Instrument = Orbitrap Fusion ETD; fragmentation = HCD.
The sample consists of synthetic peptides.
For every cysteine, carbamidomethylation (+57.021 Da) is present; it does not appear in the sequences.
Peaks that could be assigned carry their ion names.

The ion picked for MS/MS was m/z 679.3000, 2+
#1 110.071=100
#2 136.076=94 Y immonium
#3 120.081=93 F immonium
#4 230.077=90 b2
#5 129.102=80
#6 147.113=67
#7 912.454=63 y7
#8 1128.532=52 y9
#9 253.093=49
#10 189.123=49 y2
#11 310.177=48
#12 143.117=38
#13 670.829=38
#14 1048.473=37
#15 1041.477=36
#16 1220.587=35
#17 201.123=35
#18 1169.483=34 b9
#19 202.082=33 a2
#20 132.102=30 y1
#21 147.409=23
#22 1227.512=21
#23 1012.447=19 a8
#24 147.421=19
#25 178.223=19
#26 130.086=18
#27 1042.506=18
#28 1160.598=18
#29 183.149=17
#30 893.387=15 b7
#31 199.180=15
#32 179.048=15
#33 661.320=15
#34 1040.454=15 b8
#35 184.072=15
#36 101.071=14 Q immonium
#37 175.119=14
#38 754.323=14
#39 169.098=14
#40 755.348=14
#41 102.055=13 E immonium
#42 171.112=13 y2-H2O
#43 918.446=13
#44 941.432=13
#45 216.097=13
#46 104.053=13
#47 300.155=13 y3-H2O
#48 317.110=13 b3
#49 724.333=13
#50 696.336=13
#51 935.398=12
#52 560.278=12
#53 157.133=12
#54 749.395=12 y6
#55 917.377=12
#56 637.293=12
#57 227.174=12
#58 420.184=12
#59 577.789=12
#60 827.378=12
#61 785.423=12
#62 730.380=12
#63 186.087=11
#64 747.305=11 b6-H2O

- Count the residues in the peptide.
  It contains 11 residues.

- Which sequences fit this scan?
    NDSEYRQFEGL (strong, 90%)

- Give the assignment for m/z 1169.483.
  At m/z 1169.483 the ion is b9, which denotes the first 9 residues (NDSEYRQFE), charge 1+.

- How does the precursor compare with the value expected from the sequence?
  The error is -6.7 ppm, given a calculated m/z of 679.3046.